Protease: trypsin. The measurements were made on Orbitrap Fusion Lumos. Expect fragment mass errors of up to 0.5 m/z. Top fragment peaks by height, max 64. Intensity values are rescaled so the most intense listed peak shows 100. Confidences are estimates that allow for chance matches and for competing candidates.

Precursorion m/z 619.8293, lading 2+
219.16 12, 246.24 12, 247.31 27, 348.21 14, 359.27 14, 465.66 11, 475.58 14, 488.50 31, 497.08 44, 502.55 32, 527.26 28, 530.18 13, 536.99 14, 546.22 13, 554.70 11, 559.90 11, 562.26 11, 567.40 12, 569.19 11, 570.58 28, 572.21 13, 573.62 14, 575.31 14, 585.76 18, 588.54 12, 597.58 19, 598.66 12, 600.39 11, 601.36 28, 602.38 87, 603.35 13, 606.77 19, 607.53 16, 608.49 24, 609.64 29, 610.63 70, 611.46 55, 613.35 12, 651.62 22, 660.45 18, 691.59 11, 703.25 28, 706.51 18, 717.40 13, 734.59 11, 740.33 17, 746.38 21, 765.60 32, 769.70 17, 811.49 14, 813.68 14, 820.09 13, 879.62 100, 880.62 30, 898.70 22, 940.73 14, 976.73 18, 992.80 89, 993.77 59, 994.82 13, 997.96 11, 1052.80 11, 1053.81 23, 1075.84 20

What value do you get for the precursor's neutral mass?
Take the m/z, subtract 1.00728, multiply what remains by 2, and you get 1237.644 Da.

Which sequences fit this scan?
{"VFINNYEIAR": 0.99}

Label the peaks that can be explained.
246.24 [y2], 247.31 [b2], 488.50 [y4], 497.08 [y8 2+], 570.58 [y9 2+ or b5-H2O], 588.54 [b5], 610.63 [p-H2O 2+], 651.62 [y5], 734.59 [b6-NH3], 765.60 [y6], 879.62 [y7], 976.73 [b8-NH3], 992.80 [y8]

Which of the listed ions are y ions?
y2, y4, y5, y6, y7 and y8.

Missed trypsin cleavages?
No missed cleavages.

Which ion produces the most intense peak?
m/z 879.62 is identified as y7, representing the last 7 residues (NNYEIAR), charge 1+.

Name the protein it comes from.
Cytochrome P450-dependent monooxygenase (SELMODRAFT_87054, D8R775), residues 388 to 397 (other genes whose proteins hold it: 2).